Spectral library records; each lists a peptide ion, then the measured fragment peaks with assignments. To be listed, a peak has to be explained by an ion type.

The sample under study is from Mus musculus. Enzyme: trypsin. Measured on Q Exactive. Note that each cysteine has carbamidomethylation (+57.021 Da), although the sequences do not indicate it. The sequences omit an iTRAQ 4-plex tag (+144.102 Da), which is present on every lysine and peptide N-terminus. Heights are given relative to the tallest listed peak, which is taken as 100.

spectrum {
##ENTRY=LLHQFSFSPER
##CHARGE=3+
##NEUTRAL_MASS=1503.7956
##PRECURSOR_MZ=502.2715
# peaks
101.071 (15) (immonium Q)
110.071 (45) (immonium H)
120.081 (50) (immonium F)
145.108 (100) (tag ion)
175.119 (47) (y1)
230.198 (15) (a1)
254.672 (12) (b3^2+)
258.193 (33) (b1)
318.701 (24) (b4^2+)
371.277 (26) (b2)
384.188 (22) (y3-NH3)
401.216 (35) (y3)
480.342 (20) (a3)
488.246 (21) (y4)
508.336 (21) (b3)
635.315 (22) (y5)
722.347 (45) (y6)
869.416 (20) (y7)
}
Probability: 99%

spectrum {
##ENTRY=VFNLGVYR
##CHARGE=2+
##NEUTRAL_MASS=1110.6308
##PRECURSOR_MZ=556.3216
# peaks
112.087 (6) (immonium R-NH3)
120.081 (34) (immonium F)
136.076 (50) (immonium Y)
145.109 (99) (tag ion)
158.092 (21) (y1-NH3)
175.119 (94) (y1)
216.182 (15) (a1)
244.177 (18) (b1)
321.156 (20) (y2-NH3)
338.181 (5) (y2)
432.224 (6) (int(FNLG))
477.246 (5) (y4-NH3)
494.272 (20) (y4)
505.290 (21) (b3)
607.359 (14) (y5)
618.375 (7) (b4)
675.396 (21) (b5)
704.373 (7) (y6-NH3)
721.400 (23) (y6)
851.444 (6) (y7-NH3)
868.468 (100) (y7)
}
Probability: 99%

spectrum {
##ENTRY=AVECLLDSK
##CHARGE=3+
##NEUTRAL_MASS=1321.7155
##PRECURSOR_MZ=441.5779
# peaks
102.055 (3) (immonium E)
133.043 (14) (immonium C(cam))
145.108 (14) (tag ion)
188.151 (5) (a1)
201.124 (3) (int(VE-CO))
216.146 (17) (b1)
229.118 (5) (int(VE))
287.220 (6) (a2)
291.215 (65) (y1)
315.215 (25) (b2)
360.236 (5) (y2-H2O)
378.247 (100) (y2)
416.263 (6) (a3)
444.258 (57) (b3)
475.263 (12) (y3-H2O)
493.274 (60) (y3)
576.294 (20) (a4)
588.348 (3) (y4-H2O)
604.289 (56) (b4)
606.358 (14) (y4)
689.378 (4) (a5)
717.373 (9) (b5)
}
Probability: 99%

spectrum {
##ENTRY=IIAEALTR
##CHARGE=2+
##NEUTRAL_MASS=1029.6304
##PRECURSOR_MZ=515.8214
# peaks
145.108 (48) (tag ion)
157.134 (3) (int(IA-CO))
158.092 (8) (y1-NH3)
175.119 (34) (y1)
185.129 (5) (int(IA))
201.087 (5) (int(AE))
215.139 (4) (int(LT))
230.198 (14) (a1)
258.193 (27) (b1)
259.140 (15) (y2-NH3)
272.124 (10) (int(AEA))
276.167 (4) (y2)
314.171 (6) (int(IAE))
371.277 (10) (b2)
372.222 (5) (y3-NH3)
385.208 (11) (int(IAEA))
389.251 (3) (y3)
442.315 (11) (b3)
443.261 (3) (y4-NH3)
460.288 (30) (y4)
571.359 (15) (b4)
589.331 (15) (y5)
642.396 (19) (b5)
660.368 (55) (y6)
773.452 (100) (y7)
}
Probability: 99%

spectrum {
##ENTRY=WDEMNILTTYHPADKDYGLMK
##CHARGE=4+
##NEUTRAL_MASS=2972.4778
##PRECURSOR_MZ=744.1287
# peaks
110.071 (88) (immonium H)
136.076 (57) (immonium Y)
145.108 (28) (tag ion)
159.091 (18) (immonium W)
291.215 (81) (y1)
422.256 (17) (y2)
446.214 (13) (b2)
571.828 (41) (y7^2+)
575.257 (30) (b3)
664.859 (11) (y9^2+)
671.348 (18) (int(PADKD))
706.299 (20) (b4)
713.385 (59) (y10^2+)
755.424 (29) (y5)
772.913 (11) (y11-H2O^2+)
820.342 (100) (b5)
933.417 (47) (b6)
1425.775 (19) (y10)
}
Probability: 99%